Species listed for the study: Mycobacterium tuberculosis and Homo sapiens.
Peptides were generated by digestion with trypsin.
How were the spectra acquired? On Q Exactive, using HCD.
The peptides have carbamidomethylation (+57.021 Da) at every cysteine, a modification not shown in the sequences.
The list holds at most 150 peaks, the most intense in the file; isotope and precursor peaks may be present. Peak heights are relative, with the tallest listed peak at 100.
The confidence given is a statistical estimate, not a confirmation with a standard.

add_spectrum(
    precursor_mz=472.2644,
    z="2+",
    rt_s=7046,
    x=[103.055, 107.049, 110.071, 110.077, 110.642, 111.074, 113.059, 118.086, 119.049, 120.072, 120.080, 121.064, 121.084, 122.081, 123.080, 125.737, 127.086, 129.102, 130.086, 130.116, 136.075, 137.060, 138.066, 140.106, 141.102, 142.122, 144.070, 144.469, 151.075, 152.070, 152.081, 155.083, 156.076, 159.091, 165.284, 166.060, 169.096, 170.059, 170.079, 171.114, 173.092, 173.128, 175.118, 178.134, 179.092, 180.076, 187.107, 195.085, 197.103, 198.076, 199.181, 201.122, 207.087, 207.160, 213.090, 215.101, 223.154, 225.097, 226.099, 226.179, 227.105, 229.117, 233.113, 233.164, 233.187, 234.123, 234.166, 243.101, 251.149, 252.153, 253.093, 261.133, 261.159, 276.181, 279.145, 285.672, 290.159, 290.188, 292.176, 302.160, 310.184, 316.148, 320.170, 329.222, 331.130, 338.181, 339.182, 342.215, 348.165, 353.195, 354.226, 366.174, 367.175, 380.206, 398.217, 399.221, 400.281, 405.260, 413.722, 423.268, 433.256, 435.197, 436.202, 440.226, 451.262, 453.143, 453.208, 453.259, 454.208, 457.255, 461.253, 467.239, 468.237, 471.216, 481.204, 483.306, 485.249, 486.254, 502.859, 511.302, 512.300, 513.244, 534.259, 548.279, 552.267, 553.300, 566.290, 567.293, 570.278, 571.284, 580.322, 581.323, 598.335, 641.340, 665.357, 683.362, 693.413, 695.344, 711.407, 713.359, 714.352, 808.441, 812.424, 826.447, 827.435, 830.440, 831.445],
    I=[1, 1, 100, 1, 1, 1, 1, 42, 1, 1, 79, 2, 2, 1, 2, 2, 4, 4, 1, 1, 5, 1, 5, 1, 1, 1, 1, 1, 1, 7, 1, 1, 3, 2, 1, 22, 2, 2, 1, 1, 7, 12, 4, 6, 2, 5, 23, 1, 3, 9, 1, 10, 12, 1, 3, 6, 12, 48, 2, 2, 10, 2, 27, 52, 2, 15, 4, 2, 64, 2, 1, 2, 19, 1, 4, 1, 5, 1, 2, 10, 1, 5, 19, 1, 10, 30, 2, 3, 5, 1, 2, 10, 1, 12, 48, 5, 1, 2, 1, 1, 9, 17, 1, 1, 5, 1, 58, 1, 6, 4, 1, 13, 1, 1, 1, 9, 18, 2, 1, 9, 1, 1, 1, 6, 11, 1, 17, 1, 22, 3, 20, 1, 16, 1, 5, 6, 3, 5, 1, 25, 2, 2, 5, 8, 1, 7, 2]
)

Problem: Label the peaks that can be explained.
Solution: 118.086 is y1; 233.113 is y2; 570.278 is y5; 683.362 is y6; 830.440 is y7; 261.159 is b2; 511.302 is b4; 598.335 is b5; 711.407 is b6; 826.447 is b7; 413.722 is b7++; 215.101 is y2-H2O; 552.267 is y5-H2O; 665.357 is y6-H2O; 812.424 is y7-H2O; 580.322 is b5-H2O; 693.413 is b6-H2O; 808.441 is b7-H2O; 233.164 is a2; 483.306 is a4; 316.148 is int. SLD; 320.170 is int. IHS-H2O; 338.181 is int. IHS; 398.217 is int. FIH; 451.262 is int. IHSL; 453.208 is int. HSLD; 485.249 is int. FIHS; 110.071 is immonium H; 120.080 is immonium F; 111.074 is immonium H isotope; 121.084 is immonium F isotope; 234.166 is a2 isotope; 339.182 is int. IHS isotope; 399.221 is int. FIH isotope; 454.208 is int. HSLD isotope; 486.254 is int. FIHS isotope; 571.284 is y5 isotope; 581.323 is b5-H2O isotope; 831.445 is y7 isotope

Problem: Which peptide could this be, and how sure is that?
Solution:
1. IFIHSLDV: 99%

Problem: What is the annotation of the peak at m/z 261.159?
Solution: The m/z 261.159 peak is b2, meaning the first 2 residues (IF), charge 1+.